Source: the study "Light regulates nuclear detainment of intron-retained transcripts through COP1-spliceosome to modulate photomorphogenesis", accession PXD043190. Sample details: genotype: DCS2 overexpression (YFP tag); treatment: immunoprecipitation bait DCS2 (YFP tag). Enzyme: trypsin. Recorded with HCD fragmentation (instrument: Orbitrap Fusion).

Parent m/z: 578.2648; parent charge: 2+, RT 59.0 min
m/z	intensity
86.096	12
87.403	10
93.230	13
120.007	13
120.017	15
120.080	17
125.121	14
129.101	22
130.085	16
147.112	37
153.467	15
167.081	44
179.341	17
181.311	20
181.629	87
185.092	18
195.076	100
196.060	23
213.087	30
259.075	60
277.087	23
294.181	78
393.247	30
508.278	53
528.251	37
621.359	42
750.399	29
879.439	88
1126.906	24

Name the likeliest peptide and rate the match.
1. EM[Oxidation]EEIDVFK - 0.99

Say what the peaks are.
ion	m/z
Imm-L/I	86.096
Imm-F	120.080
y1-H2O	129.101
y1-NH3	130.085
y1	147.112
b2-CH4SO	213.087
b2-H2O	259.075
b2	277.087
y2	294.181
y3	393.247
y4	508.278
y5	621.359
y6	750.399
y7	879.439

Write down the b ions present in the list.
b2.

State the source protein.
Calcium-transporting ATPase 2, plasma membrane-type (ACA2, O81108), residues 944 to 952; number of other genes with the same peptide: 6.

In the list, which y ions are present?
y1, y2, y3, y4, y5, y6 and y7.